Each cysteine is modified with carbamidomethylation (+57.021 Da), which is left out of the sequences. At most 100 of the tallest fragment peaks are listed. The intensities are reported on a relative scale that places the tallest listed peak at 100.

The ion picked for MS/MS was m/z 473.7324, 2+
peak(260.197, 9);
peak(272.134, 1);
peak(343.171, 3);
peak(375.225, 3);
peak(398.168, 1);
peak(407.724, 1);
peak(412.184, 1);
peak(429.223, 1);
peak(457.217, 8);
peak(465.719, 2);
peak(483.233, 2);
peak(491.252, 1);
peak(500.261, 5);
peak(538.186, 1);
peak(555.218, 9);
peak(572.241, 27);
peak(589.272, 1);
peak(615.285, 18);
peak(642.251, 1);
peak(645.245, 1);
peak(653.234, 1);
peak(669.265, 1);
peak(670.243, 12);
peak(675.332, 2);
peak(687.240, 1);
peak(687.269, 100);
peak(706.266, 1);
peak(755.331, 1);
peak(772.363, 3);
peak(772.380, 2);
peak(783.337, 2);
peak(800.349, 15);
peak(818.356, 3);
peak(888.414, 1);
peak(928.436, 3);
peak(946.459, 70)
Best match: RDANDDLK
Conf.: 99%
Molecular formula: C37H63N13O16
Calculated mass: 945.4516 Da
Precursor error: -1.4 ppm
Explained intensity: 84%
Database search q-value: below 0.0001
Protein: Ribosome-recycling factor (frr, B8GWS0)
Residues: 136-143
Fragment matches: y2 at 260.20, y3 at 375.23, y6 at 675.33, b2 at 272.13, b3 at 343.17, b4 at 457.22, b5 at 572.24, b6 at 687.27, b7 at 800.35, b5-NH3 at 555.22, b6-H2O at 669.27, b6-NH3 at 670.24, b7-NH3 at 783.34, a4 at 429.22, a7 at 772.36, p at 946.46

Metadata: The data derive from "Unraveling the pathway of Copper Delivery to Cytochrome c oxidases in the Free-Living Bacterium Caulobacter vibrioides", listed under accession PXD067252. Organism of origin: Caulobacter vibrioides NA1000. Conditions of this sample: strain: NA1000; material: whole cells. Enzymatic digestion was performed using trypsin. Instrument: timsTOF Pro.